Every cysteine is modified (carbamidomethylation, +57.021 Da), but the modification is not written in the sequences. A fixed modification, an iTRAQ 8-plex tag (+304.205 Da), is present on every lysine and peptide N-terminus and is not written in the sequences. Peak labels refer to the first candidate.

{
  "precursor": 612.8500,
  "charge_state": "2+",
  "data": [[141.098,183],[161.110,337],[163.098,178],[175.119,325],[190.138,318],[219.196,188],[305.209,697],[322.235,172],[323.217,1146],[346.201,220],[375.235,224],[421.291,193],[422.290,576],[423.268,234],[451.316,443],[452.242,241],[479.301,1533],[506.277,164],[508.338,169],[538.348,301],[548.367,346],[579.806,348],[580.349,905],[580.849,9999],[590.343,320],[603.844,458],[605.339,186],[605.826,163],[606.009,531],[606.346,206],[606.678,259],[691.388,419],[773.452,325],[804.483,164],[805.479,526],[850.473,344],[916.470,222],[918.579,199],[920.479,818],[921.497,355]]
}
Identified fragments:
ion	m/z
y1 +R	175.119
y3 +SI	375.235
y7	773.452
b5	850.473
precursor-CH4SO 2+	580.849
precursor-H2O 2+	603.844
Ranked matches:
1) M(+15.99)VVAESIR: 90%
Formula: C45[13C]7H93N14[15N]O16S; Error: +0.3 ppm; Intensity explained: 47%; From protein: Replication protein A C-terminal domain-containing protein (PTTT1_LOCUS26654, A0A8J9TE71); Protein's organism: Phaeodactylum tricornutum; Measured neutral mass: 1223.685 Da

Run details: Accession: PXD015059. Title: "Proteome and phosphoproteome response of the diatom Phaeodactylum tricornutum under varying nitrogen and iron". The sample under study is from Phaeodactylum tricornutum. Recorded for this sample: material: cells. Enzyme: trypsin. Instrument for these spectra: LTQ Orbitrap Velos.